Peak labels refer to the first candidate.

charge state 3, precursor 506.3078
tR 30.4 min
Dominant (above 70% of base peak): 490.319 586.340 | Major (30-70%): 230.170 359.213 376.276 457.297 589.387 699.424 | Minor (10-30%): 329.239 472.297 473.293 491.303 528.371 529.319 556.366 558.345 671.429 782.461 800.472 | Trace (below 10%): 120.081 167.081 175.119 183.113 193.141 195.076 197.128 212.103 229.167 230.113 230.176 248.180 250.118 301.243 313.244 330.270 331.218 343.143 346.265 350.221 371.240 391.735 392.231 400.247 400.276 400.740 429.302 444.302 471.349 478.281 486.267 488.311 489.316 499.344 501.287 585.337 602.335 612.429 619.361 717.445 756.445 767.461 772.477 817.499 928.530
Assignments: 212.103 is internal TQ-H2O, 230.113 is internal TQ, 230.170 is whole tag, 331.218 is a1, 359.213 is b1, 376.276 is y1, 444.302 is a2, 472.297 is b2, 473.293 is y2-NH3, 490.319 is y2, 529.319 is b3, 558.345 is a4, 586.340 is b4, 589.387 is y3, 671.429 is a5, 699.424 is b5, 717.445 is y4, 772.477 is a6, 782.461 is b6-H2O, 800.472 is b6, 928.530 is b7
Suggested sequence: (tmt)-EIGGLTQVNK(tmt)
ID confidence: 99%
Mods: a TMT 6/10/11-plex tag on the N-terminus and a TMT 6/10/11-plex tag on K10
Molecular formula: C61[13C]8H119N15[15N]2O20
Theoretical neutral mass: 1515.9026 Da
Precursor mass error: -0.7 ppm
Bonds covered: 9 of 9
From protein: AT-rich interaction domain 1A (Arid1a, D4A3E3)
Precursor neutral mass: 1515.902 Da
Residues whose order the peaks leave open: none

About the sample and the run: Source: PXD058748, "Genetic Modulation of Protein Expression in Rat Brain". Species sampled: Rattus norvegicus. Sample conditions: material: whole brain. The digest was prepared with trypsin. The instrument in this experiment was Orbitrap Fusion; ions were fragmented by HCD.